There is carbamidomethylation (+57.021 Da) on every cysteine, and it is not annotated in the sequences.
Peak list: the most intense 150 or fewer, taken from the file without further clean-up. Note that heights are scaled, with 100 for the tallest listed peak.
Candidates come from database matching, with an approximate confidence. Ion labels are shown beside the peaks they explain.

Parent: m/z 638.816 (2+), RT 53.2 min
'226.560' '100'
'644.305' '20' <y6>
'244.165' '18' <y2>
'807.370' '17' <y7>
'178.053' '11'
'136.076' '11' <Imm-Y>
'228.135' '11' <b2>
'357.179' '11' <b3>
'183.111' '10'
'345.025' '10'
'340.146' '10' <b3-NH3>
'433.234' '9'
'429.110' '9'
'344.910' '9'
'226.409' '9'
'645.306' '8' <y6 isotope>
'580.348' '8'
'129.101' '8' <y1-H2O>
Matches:
- LNELYPDGMPK: secure
PTMs: none
Formula: C57H89N13O18S
Calculated mass: 1275.6169 Da
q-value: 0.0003
Observed mass: 1275.617 Da

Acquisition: Conditions of this sample: organism: Fervidobacterium sp; strain: DSM 21710; genome: CP126500. The proteins were cleaved with trypsin. The mass spectrometer was Orbitrap Exploris 480.